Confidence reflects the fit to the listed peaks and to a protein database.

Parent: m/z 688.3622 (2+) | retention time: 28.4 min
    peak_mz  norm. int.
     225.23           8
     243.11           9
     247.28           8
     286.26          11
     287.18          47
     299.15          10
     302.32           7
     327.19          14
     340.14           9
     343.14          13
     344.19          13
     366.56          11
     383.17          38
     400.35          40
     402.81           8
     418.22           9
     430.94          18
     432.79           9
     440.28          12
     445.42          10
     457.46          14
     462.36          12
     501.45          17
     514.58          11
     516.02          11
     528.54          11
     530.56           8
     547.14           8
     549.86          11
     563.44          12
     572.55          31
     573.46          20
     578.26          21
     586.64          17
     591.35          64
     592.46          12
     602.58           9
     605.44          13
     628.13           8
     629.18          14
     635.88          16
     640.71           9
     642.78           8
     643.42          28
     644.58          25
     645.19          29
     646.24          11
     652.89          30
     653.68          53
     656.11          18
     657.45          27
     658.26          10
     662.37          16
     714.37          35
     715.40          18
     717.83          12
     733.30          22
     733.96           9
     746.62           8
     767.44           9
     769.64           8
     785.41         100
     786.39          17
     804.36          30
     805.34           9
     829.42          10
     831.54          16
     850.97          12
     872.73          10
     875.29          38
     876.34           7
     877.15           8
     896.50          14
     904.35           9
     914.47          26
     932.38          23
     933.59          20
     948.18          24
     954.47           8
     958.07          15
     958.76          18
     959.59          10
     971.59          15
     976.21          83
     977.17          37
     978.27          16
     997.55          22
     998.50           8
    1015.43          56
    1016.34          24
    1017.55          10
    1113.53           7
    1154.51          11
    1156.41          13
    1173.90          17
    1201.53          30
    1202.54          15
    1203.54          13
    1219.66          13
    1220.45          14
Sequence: [Carbamidomethyl]-FRTEAAAATPQR
Assignment confidence: high, 90%
PTMs: carbamidomethylation on the N-terminus
Calculated mass: 1374.7004 Da
Matched intensity: 37%
Bonds covered: 9 of 11
Protein match: BAG family molecular chaperone regulator 3 (Bag3, Q9JLV1)
Taxon: Mus musculus
Measured neutral mass: 1374.710 Da
Order not fixed by the main ion series: F1-R2, P10-Q11
Annotation: [(343.14, "b2-H2O"), (344.19, "b2-NH3"), (400.35, "y3"), (402.81, "b7++"), (462.36, "b3"), (501.45, "y4"), (572.55, "y5"), (591.35, "b4"), (592.46, "b4 13C"), (643.42, "y6"), (645.19, "b5-NH3"), (646.24, "b5-NH3 13C"), (662.37, "b5"), (714.37, "y7"), (733.30, "b6"), (785.41, "y8"), (804.36, "b7"), (805.34, "b7 13C"), (875.29, "b8"), (876.34, "b8 13C"), (914.47, "y9"), (1015.43, "y10"), (1016.34, "y10 13C"), (1201.53, "b11"), (1202.54, "b11 13C")]

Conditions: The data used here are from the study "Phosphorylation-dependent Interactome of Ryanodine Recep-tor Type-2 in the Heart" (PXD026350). The sample under study is from Mus musculus. Experimental condition: material: heart ventricle lysate. Enzyme used for proteolysis: trypsin. Acquired on LTQ Orbitrap Discovery with CID. Fragment tolerance: 0.5 m/z.